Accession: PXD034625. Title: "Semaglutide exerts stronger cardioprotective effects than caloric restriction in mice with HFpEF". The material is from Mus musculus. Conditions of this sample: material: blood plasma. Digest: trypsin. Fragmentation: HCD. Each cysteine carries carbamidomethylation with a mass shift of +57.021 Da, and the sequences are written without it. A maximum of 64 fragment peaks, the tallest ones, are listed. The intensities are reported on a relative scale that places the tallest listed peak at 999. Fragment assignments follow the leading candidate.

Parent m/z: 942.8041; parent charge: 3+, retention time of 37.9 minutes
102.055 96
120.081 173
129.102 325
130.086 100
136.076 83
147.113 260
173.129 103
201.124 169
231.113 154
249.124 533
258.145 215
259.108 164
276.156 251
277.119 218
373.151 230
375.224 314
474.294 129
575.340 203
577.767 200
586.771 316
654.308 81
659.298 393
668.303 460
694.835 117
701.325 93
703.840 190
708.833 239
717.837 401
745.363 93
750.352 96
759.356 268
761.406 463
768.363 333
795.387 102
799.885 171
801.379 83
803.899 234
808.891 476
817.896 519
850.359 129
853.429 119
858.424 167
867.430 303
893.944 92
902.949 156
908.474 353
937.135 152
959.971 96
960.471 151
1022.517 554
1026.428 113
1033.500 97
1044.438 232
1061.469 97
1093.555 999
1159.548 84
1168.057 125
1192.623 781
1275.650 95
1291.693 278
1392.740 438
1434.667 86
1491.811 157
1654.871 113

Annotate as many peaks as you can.
102.06 is a1; 120.08 is imm. F; 129.10 is y1-18; 130.09 is y1-17; 136.08 is imm. Y; 147.11 is y1; 173.13 is VT-28 internal; 201.12 is VT internal; 249.12 is a2; 258.15 is y2-18; 259.11 is b2-18; 276.16 is y2; 277.12 is b2; 373.15 is b3-18; 375.22 is y3; 474.29 is y4; 575.34 is y5; 577.77 is b10-18(2+); 586.77 is b10(2+); 659.30 is b11-18(2+); 668.30 is b11(2+); 708.83 is b12-18(2+); 717.84 is b12(2+); 759.36 is b13-18(2+); 761.41 is y7; 768.36 is b13(2+); 808.89 is b14-18(2+); 817.90 is b14(2+); 850.36 is b7; 858.42 is b15-18(2+); 867.43 is b15(2+); 893.94 is b16-18(2+); 902.95 is b16(2+); 908.47 is y8; 937.14 is prec-17(3+); 959.97 is b17(2+); 960.47 is b17(2+) isotope; 1022.52 is y9; 1026.43 is b9-18; 1033.50 is b18(2+); 1044.44 is b9; 1093.56 is y10; 1168.06 is b21-18(2+); 1192.62 is y11; 1275.65 is y23(2+); 1291.69 is y12; 1392.74 is y13; 1434.67 is b12; 1491.81 is y14; 1654.87 is y15

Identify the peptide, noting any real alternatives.
EFNSDKEGHKYVTVVANFGETVVEK (prob. 0.99)

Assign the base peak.
m/z 1093.555 is due to y10, that is, the last 10 residues (ANFGETVVEK), charge 1+.

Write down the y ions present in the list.
y1, y2, y3, y4, y5, y7, y8, y9, y10, y11, y12, y13, y14, y15 and y23.

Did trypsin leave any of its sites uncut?
n = 2; after K6 and K10.